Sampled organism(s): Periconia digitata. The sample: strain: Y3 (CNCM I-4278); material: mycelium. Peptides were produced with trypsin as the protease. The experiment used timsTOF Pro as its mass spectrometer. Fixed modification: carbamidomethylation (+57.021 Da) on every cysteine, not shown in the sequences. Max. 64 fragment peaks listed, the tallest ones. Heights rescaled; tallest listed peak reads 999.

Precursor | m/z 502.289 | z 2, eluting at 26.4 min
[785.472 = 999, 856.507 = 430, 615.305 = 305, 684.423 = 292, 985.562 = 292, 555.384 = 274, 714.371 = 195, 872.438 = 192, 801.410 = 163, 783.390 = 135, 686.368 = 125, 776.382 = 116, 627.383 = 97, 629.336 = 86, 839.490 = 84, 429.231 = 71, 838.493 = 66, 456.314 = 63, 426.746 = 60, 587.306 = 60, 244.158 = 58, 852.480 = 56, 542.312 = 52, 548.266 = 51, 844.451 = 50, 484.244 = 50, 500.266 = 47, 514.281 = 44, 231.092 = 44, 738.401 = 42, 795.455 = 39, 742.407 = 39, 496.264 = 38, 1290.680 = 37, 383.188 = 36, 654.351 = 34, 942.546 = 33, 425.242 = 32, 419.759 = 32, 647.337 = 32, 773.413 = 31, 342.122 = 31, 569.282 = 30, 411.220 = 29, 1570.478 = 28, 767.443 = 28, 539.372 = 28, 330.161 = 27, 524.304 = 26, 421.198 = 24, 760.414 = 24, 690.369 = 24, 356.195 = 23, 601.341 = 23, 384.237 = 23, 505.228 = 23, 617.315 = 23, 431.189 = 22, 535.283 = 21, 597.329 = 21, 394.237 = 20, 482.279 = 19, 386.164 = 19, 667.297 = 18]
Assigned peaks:
mz,ion
785.47,y7
856.51,y8
684.42,y6
555.38,y5
839.49,y8-NH3
429.23,internal TEVV
838.49,y8-H2O
456.31,y4
548.27,b5
742.41,b7-H2O
647.34,b6
330.16,internal TEV
760.41,b7
384.24,y7-H2O++
431.19,b4-H2O
Hits:
1. FATEVVLPK | 99%
Explained intensity: 45%
Source protein: Short/branched chain specific acyl-CoA dehydrogenase, mitochondrial (PDIGIT_LOCUS12665, A0A9W4UP24)